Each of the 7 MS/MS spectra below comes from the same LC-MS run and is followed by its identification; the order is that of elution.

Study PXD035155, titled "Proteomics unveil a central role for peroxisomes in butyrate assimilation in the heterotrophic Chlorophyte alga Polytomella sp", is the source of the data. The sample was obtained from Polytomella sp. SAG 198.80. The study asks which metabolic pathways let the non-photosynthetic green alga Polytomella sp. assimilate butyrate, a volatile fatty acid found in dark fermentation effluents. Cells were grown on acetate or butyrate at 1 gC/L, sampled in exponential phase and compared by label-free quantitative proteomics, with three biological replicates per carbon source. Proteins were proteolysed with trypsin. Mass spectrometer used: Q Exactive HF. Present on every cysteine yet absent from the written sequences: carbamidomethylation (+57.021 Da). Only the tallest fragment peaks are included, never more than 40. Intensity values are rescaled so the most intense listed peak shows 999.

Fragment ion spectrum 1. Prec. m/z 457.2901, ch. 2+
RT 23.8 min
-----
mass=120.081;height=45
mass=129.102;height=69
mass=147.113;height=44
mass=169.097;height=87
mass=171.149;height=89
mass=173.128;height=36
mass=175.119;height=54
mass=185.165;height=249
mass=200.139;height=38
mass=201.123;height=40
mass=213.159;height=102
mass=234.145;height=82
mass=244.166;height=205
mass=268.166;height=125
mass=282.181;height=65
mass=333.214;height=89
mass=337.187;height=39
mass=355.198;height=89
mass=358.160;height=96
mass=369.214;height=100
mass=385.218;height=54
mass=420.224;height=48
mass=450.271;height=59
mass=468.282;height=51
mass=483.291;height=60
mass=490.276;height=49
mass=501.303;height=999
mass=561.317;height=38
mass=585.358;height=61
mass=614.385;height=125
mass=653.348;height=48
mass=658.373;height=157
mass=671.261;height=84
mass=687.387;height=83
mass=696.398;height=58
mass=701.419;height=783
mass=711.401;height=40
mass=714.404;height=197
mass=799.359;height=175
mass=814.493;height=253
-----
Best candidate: VLSLPAVSK
Reliability: almost certain
Runners-up: none close
Theoretical neutral mass: 912.5644 Da
Bonds covered: 6 of 8
Protein: Mitochondrial ATP synthase subunit ASA5 (E6PBK7)
Observed mass: 912.566 Da
Marked peaks:
y1 147.113
y2 234.145
y3 333.214
y5 501.303
y6 614.385
y7 701.419
b2 213.159
y1-H2O 129.102
y5-H2O 483.291
b3-H2O 282.181
a2 185.165
PA internal 169.097
LS-CO internal 173.128
LS internal 201.123
PAV internal 268.166
PAVS internal 355.198
SLPA internal 369.214

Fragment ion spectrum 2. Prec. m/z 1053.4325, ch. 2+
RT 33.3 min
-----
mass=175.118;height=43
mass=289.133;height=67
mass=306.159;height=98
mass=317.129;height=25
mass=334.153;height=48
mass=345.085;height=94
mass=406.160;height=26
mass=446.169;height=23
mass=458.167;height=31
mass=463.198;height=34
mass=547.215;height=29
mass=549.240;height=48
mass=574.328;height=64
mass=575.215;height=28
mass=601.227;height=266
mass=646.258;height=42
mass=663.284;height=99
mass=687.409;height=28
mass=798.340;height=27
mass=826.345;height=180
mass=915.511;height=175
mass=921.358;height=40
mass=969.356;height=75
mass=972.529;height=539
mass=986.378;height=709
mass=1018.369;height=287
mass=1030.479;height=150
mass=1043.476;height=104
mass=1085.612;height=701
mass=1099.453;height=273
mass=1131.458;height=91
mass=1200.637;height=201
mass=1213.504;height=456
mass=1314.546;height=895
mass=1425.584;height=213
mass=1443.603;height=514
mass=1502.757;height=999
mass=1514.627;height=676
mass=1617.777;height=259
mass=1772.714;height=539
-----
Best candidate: WFEEAETNICYNCVDR
Reliability: almost certain
Runners-up: none close
Theoretical neutral mass: 2104.8619 Da
Bonds covered: 12 of 15
Observed mass: 2104.850 Da
Marked peaks:
y1 175.118
y4 549.240
y6 826.345
y7 986.378
y8 1099.453
y9 1213.504
y10 1314.546
y12 1514.627
y14 1772.714
b2 334.153
b3 463.198
b5 663.284
b11 1443.603
y5-NH3 646.258
y7-NH3 969.356
b11-H2O 1425.584
a2 306.159
FEE internal 406.160

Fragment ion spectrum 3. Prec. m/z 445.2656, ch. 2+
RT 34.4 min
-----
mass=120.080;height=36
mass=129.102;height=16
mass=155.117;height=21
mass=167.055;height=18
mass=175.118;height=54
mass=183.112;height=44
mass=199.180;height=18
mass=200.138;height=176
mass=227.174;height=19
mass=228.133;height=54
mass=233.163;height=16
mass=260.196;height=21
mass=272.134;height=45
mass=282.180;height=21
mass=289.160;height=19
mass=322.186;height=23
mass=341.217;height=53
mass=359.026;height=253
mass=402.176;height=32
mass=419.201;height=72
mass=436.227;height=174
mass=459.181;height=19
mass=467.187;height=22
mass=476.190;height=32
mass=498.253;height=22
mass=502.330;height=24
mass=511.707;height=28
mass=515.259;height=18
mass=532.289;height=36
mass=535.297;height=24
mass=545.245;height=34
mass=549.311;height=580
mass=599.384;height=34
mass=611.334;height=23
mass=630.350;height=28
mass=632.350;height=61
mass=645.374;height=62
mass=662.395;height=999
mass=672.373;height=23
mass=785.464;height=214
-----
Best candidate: NLLLFNR
Reliability: almost certain
Runners-up: none close
Theoretical neutral mass: 888.5181 Da
Bonds covered: 5 of 6
Protein: cGMP-dependent protein kinase (PPAR00522_LOCUS3358, A0A7S0USJ8)
Observed mass: 888.517 Da
Marked peaks:
y1 175.118
y2 289.160
y3 436.227
y4 549.311
y5 662.395
b2 228.133
b3 341.217
y2-NH3 272.134
y3-NH3 419.201
y4-NH3 532.289
y5-NH3 645.374
a2 200.138
LL-CO internal 199.180
LL internal 227.174
F immonium 120.080

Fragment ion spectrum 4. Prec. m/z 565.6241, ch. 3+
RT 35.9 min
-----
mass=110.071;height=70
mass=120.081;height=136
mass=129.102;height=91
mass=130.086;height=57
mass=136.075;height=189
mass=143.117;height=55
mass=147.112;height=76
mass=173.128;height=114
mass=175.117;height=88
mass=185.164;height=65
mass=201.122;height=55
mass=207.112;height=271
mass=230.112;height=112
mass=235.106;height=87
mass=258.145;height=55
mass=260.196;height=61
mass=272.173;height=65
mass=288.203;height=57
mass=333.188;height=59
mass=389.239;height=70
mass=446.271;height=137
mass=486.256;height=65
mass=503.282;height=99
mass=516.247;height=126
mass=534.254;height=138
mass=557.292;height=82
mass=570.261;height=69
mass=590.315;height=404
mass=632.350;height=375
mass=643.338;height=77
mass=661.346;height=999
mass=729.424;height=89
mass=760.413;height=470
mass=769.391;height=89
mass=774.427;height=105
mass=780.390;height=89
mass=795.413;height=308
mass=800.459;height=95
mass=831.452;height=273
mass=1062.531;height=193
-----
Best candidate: SFEGLVSGSAVASNLEK
Reliability: almost certain
Runners-up: none close
Theoretical neutral mass: 1693.8523 Da
Bonds covered: 10 of 16
Protein: Phosphate acetyltransferase (PPAR00522_LOCUS16379, A0A7S0VCB8)
Observed mass: 1693.850 Da
Marked peaks:
y1 147.112
y3 389.239
y4 503.282
y5 590.315
y6 661.346
y7 760.413
y8 831.452
y11 1062.531
b2 235.106
b5 534.254
y1-H2O 129.102
y1-NH3 130.086
y2-H2O 258.145
y4-NH3 486.256
y6-H2O 643.338
y16-H2O(2+) 795.413
b5-H2O 516.247
a2 207.112
F immonium 120.081

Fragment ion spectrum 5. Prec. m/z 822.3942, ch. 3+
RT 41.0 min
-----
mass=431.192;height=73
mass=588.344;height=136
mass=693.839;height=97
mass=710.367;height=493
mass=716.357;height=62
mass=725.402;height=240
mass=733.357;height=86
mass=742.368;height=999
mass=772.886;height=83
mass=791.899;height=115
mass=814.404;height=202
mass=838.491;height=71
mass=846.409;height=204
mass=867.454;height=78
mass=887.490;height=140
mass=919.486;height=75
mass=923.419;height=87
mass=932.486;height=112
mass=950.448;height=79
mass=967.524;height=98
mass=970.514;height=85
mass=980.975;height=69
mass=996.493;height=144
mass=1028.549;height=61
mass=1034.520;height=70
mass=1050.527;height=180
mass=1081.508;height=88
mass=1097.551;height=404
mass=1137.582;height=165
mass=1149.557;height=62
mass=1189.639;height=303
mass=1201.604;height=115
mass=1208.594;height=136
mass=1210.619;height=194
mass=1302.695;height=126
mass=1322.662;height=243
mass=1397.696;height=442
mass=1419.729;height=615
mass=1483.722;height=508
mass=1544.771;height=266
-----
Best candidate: EGVDTVFAYPGGASM[+15.9949]EIHQALTR
Reliability: highly likely
Runners-up: none close
Theoretical neutral mass: 2464.1693 Da
Bonds covered: 7 of 22
Protein: Acetolactate synthase (PPAR00522_LOCUS22260, A0A7S0YXN6)
Observed mass: 2464.161 Da
Marked peaks:
y5 588.344
y6 725.402
y7 838.491
y8 967.524
y10 1201.604
y13(2+) 693.839
y14 1483.722
y14(2+) 742.368
y9-NH3 1097.551
y14-CH4SO 1419.729
y14-CH4SO(2+) 710.367
y14-H2O(2+) 733.357
y20-H2O(2+) 1081.508

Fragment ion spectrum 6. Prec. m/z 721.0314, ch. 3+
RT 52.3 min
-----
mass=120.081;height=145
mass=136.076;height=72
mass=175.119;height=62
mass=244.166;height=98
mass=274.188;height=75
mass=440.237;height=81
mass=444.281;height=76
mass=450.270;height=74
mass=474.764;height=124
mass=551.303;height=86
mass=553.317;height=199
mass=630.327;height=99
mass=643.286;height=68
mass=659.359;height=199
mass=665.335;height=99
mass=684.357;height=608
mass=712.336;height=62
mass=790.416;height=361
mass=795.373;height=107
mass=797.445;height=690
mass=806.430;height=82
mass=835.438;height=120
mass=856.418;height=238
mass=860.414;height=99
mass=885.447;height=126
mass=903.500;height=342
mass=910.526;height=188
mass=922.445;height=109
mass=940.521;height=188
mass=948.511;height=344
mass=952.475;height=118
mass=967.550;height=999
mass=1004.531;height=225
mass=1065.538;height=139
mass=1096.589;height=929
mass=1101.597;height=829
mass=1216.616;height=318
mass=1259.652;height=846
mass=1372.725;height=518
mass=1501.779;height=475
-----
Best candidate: FGGNANVELYEGLLMLQHR
Reliability: almost certain
Runners-up: none close
Theoretical neutral mass: 2160.0786 Da
Bonds covered: 11 of 18
Protein: amidophosphoribosyltransferase (PPAR00522_LOCUS5685, A0A7S0UV96)
Observed mass: 2160.072 Da
Marked peaks:
y1 175.119
y3 440.237
y4 553.317
y5 684.357
y6 797.445
y7 910.526
y8 967.550
y9 1096.589
y10 1259.652
y10(2+) 630.327
y11 1372.725
y12 1501.779
b7-NH3 643.286
F immonium 120.081
Y immonium 136.076

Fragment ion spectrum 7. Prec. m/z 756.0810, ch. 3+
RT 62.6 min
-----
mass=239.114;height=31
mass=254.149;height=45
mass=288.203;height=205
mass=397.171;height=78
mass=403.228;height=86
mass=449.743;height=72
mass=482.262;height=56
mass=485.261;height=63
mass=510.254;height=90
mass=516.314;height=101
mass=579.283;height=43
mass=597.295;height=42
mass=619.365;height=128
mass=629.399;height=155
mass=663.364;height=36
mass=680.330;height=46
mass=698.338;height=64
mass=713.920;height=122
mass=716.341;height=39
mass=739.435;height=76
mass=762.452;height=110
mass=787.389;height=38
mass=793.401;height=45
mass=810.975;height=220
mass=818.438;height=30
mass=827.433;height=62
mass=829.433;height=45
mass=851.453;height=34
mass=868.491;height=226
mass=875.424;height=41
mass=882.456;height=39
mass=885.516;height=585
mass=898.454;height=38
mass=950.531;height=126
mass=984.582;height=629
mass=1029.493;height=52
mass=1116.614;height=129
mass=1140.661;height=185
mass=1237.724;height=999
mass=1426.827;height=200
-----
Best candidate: ELGDISTLAEPGVVQQLIDLR
Reliability: almost certain
Runners-up: none close
Theoretical neutral mass: 2265.2216 Da
Bonds covered: 10 of 20
Protein: Acetyl-coenzyme A synthetase (PPAR00522_LOCUS11893, A0A6U0VSC6)
Observed mass: 2265.221 Da
Marked peaks:
y2 288.203
y3 403.228
y4 516.314
y5 629.399
y7 885.516
y8 984.582
y10 1140.661
y11 1237.724
y11(2+) 619.365
b7 716.341
b8 829.433
b10 1029.493
y6-H2O 739.435
y7-NH3 868.491
b4-H2O 397.171
b5-H2O 510.254
b6-H2O 597.295
b7-H2O 698.338
b9-H2O 882.456
PGV internal 254.149